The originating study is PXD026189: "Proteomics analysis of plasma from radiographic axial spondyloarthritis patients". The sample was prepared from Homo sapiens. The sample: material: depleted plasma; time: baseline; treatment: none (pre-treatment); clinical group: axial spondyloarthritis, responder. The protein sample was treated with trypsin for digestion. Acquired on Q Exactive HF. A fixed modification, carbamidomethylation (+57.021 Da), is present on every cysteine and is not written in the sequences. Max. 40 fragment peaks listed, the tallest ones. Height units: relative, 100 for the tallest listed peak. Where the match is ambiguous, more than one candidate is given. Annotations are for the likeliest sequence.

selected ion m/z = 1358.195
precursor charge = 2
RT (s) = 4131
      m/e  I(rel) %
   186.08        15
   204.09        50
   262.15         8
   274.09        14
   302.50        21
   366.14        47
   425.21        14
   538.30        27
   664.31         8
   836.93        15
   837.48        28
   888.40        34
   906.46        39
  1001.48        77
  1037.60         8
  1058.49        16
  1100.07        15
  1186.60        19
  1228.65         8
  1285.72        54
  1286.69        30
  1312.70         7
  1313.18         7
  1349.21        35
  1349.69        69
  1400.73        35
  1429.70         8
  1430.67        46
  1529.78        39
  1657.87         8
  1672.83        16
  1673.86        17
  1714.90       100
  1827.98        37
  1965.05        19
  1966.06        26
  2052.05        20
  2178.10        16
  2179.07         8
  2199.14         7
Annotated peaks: y2+ +SR 262.15; y3+ +Y 425.21; y4+ +L 538.30; y7+ +SLV 837.48; y9+ +SL 1037.60; y11+ +FT 1285.72; y12+ +D 1400.73; y13+ +E 1529.78; y14+ +K 1657.87; y15+ +G 1714.90; y16+ +L 1827.98; y17+ +H 1965.05; y18+ +S 2052.05; y19+ +F 2199.14; y19++ 1100.07; y21++ +KE 1228.65; b5+ 664.31; b7+ +SH 888.40; b8+ +L 1001.48; b9+ +G 1058.49; b10+ +K 1186.60; b12+ +ED 1430.67; b19+ 2178.10; precursor-H2O++ 1349.21; precursor-NH3++ 1349.69; y17+ isotope 1966.06
Sequence: VCKEFSHLGKEDFTSLSLVLYSR
How sure: secure
Next best: none
PTMs: only the fixed ones | Molecular formula: C122H191N31O37S | Share of listed intensity explained: 72% | Bond coverage: 15 of 22 | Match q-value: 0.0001 | Source protein: Vitamin D-binding protein (GC, P02774) | Protein positions: 28-50 | Order not shown by the fragments: V1-C2, K3-E4, F13-T14, S15-L16, S17-V19, S22-R23